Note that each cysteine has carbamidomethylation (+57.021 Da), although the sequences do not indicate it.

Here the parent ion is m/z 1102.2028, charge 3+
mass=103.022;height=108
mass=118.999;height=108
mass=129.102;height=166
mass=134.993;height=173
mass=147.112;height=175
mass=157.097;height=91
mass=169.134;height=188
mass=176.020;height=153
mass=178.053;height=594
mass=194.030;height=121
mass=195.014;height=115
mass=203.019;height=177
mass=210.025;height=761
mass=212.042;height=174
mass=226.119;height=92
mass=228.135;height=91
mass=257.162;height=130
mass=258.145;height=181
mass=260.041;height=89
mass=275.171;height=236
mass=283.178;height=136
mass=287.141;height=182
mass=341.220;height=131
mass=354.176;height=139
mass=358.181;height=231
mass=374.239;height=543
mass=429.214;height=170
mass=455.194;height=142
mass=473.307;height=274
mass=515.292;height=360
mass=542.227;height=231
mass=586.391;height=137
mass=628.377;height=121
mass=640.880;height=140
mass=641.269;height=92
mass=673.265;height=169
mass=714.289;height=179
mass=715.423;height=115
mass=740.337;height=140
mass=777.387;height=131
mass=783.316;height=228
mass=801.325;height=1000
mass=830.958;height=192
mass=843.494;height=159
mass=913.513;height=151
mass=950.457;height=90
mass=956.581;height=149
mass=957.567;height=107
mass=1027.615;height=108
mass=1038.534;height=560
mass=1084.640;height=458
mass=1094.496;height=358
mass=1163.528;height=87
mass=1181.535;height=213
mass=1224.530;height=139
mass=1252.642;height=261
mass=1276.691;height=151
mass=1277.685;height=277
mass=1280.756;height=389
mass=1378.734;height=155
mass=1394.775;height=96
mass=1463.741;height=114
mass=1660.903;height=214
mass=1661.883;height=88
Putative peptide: SPPMEMQPPVSPQQSECNPVGALQELVVQK
Reliability: high
Modifications: only the fixed ones
Calculated monoisotopic mass: 3303.5938 Da
Precursor mass error: -2.2 ppm
Matched intensity: 50%
Bond coverage: 15 of 29
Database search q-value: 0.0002
Source protein: RISC-loading complex subunit TARBP2 (Tarbp2, P97473)
Protein positions: 141-170
Protein's organism: Mus musculus
Observed mass: 3303.587 Da
Fragment assignments: 129.102 (y1-18), 147.112 (y1), 157.097 (a2), 226.119 (int QP), 228.135 (int VQ), 257.162 (y2-18), 258.145 (y2-17), 275.171 (y2), 341.220 (int VGAL), 354.176 (int PQQ), 374.239 (y3), 455.194 (int PPME), 473.307 (y4), 542.227 (b5), 586.391 (y5), 640.880 (y12^2), 673.265 (b6), 714.289 (int PPMEMQ), 783.316 (b7-18), 801.325 (b7), 843.494 (y7), 956.581 (y8), 1027.615 (y9), 1084.640 (y10), 1094.496 (b10), 1163.528 (b11-18), 1181.535 (b11), 1252.642 (y23^2), 1280.756 (y12)

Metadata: The specimen is from Mus musculus. Conditions of this sample: strain: C57BL/6; material: testis lysate; treatment: anti-TSSK2 immunoprecipitation; extract: co-immunoprecipitation on Protein G beads. Cleavage enzyme: trypsin. Instrument = Q Exactive HF; fragmentation = HCD.